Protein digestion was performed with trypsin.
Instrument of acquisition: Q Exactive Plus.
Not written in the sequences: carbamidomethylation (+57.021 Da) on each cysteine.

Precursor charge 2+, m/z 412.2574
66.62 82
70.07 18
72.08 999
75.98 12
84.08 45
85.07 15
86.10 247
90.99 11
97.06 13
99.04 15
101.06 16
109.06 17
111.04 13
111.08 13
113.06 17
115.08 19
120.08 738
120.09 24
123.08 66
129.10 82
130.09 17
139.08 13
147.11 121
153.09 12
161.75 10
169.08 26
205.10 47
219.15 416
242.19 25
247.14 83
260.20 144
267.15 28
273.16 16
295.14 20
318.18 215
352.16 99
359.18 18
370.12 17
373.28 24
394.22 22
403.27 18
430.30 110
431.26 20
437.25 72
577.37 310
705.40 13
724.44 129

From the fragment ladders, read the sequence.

The precursor ion (m/z 412.2574, charge 2+) has a neutral mass of 822.500 Da.

Reading the y ions from the C-terminus, with water plus a proton (19.018) as the start:
y1 147.11: +128.09 = K
y2 260.20: +113.09 = L/I
y3 373.28: +113.08 = L/I
y4 430.30: +57.02 = G
y5 577.37: +147.07 = F
y6 724.44: +147.07 = F
Difference between MH+ and the last y ion: 99.07 = V

matched_peptide = VFFGLLK; calculated_mass = 822.500 Da. These steps cannot tell L from I.

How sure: 99%
Assignments:
- y1, 147.11
- y2, 260.20
- y3, 373.28
- y4, 430.30
- y5, 577.37
- y6, 724.44
- b2, 247.14
- y1-H2O, 129.10
- y1-NH3, 130.09
- y2-H2O, 242.19
- a2, 219.15
- FG internal, 205.10
- FF-CO internal, 267.15
- FF internal, 295.14
- FGL internal, 318.18
- FFG internal, 352.16
- FGLL internal, 431.26
- immonium V, 72.08
- immonium K-NH3, 84.08
- immonium L/I, 86.10
- immonium F, 120.08